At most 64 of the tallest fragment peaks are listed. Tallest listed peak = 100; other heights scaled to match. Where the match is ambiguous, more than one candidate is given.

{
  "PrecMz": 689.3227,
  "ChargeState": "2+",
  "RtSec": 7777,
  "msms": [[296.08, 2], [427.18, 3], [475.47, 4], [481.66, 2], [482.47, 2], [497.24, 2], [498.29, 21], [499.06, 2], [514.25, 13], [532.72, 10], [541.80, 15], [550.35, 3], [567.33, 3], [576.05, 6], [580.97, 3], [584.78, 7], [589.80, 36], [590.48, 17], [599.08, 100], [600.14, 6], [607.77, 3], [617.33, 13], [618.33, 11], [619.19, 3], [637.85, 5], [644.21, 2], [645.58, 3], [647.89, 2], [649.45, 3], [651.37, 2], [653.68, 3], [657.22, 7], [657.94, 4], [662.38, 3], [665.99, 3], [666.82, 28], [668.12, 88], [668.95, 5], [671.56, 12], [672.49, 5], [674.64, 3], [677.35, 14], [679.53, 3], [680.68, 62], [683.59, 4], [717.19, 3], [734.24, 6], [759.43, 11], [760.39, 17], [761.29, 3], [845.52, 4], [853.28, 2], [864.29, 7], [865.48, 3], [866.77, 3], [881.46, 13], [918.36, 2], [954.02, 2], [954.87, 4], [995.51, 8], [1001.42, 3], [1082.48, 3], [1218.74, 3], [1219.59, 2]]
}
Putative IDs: {"(tmt)-FHYGFNSNY": "high, 99%"}
Modified residues: a TMT 6/10/11-plex tag on the N-terminus
Chemical formula: C63[13C]4H85N14[15N]O17
Monoisotopic mass: 1376.6352 Da
Precursor error: -3.2 ppm
Share of listed intensity explained: 49%
From protein: Epoxide hydrolase 1 (Ephx1, P07687)
Organism: Rattus norvegicus
Specificity: one end was not made by the enzyme
Order not fixed by the main ion series: none
Marked peaks: 296.08 y2; 498.29 b6^2+; 514.25 b2; 532.72 b7-H2O^2+; 541.80 b7^2+; 589.80 b8-H2O^2+; 599.08 b8^2+; 644.21 y5; 649.45 a3; 677.35 b3; 680.68 parent-H2O^2+; 864.29 y7; 865.48 y7 M+1; 881.46 b5; 995.51 b6; 1001.42 y8; 1082.48 b7

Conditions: Sample source (organism): Rattus norvegicus. The sample: strain: Han Wistar (RjHan:WI); time: 12 weeks on diet; diet: CDAA and CSAA animals mixed in one TMT plex. Enzyme used for proteolysis: trypsin. Instrument: Orbitrap Fusion Lumos, CID. Fragment tolerance: 0.5 m/z.